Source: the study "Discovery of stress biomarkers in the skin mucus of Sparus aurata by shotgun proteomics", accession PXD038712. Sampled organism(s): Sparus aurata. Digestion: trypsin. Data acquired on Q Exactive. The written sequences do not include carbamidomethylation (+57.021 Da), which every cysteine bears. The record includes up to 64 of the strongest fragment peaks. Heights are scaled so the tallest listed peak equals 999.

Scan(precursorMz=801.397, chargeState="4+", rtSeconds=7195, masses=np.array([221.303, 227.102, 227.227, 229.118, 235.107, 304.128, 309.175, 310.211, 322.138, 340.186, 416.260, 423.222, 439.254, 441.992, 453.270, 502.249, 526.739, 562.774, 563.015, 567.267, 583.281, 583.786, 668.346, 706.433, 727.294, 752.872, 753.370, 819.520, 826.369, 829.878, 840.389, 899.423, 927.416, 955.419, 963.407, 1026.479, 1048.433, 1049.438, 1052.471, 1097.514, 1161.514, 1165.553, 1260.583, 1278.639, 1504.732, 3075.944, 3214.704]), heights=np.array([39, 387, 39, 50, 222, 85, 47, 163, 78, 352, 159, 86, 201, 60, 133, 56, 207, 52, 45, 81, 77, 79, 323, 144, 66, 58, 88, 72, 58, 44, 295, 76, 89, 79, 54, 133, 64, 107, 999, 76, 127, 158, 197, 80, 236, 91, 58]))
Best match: YASICQMHGIVPIVEPEILPDGDHDLQR
P(correct): 90%
Mods: only the fixed ones
Molecular formula: C140H220N38O44S2
Explained intensity: 77%
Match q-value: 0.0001
Residues whose order the peaks leave open: Y1-A2, I4-G9, P12-E15, P16-E17, G22-D23, H24-D25, L26-R28
Ion assignments:
y9 1052.471
EP internal 227.102
PEI internal 340.186
y5 668.346
y7 840.389
y13 1504.732
b2 235.107
y9(2+) 526.739
PIVE internal 439.254
b11 1260.583
IVP internal 310.211
y3 416.260
y10 1165.553
PEIL internal 453.270
b10 1161.514
y13(2+) isotope 753.370
b3-H2O 304.128
y11 1278.639
y10(2+) isotope 583.786
y8 955.419
b3 322.138
y10(2+) 583.281
b9 1048.433
y13(2+) 752.872
y13(3+) 502.249
VE internal 229.118